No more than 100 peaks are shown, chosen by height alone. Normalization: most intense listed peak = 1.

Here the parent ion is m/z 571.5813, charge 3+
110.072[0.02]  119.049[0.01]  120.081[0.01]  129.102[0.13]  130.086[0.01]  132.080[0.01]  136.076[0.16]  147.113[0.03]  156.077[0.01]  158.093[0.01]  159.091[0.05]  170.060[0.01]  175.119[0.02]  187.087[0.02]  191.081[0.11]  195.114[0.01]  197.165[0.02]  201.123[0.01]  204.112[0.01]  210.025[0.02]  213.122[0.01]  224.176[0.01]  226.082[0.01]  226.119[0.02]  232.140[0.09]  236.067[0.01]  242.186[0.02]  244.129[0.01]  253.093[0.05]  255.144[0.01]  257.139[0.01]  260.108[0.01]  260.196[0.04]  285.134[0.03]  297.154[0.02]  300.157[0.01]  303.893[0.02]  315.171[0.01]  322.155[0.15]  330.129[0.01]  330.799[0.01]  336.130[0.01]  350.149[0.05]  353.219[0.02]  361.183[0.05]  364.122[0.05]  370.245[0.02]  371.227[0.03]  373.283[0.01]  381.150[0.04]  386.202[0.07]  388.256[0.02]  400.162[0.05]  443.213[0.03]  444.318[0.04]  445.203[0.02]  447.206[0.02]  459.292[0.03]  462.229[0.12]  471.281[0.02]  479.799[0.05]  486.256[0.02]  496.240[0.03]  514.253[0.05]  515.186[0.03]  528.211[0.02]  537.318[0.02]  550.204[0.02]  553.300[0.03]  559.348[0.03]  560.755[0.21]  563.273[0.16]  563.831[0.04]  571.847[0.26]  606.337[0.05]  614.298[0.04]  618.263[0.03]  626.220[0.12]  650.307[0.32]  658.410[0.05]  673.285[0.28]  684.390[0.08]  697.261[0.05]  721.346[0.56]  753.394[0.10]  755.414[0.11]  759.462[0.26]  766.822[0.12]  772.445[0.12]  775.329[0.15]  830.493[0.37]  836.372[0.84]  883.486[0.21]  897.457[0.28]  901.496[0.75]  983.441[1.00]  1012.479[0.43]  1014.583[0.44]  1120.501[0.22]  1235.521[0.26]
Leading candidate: YWQDHFDASTTEGR, probability 0.99
Elemental formula: C75H101N21O26 | Theoretical neutral mass: 1711.7227 Da | Error: -0.3 ppm | Bonds covered: 13 of 13 | Source protein: glutathione transferase (PPAR00522_LOCUS13798, A0A7S0V6R1) | Residues: 119-132 | Order not fixed by the main ion series: none
Ion assignments:
| m/z | ion |
|---|---|
| 175.119 | y1 |
| 232.140 | y2 |
| 361.183 | y3 |
| 462.229 | y4 |
| 563.273 | y5 |
| 650.307 | y6 |
| 721.346 | y7 |
| 836.372 | y8 |
| 983.441 | y9 |
| 1120.501 | y10 |
| 560.755 | y10++ |
| 1235.521 | y11 |
| 618.263 | y11++ |
| 775.329 | y13++ |
| 350.149 | b2 |
| 158.093 | y1-NH3 |
| 445.203 | y4-NH3 |
| 673.285 | y12-H2O++ |
| 766.822 | y13-NH3++ |
| 322.155 | a2 |
| 253.093 | DH internal |
| 257.139 | HF-CO internal |
| 285.134 | HF internal |
| 381.150 | QDH internal |
| 400.162 | DHF internal |
| 515.186 | DHFD internal |
| 110.072 | immonium H |
| 120.081 | immonium F |
| 136.076 | immonium Y |
| 159.091 | immonium W |

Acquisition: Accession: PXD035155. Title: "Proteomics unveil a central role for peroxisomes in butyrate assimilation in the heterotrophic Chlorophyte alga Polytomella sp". Taxonomy: Polytomella sp. SAG 198.80. Sample details: strain: SAG 198.80; material: cells; medium: HAP medium with acetate (1 gC/L); time: exponential growth phase. Proteins were proteolysed with trypsin. Spectra from Q Exactive HF.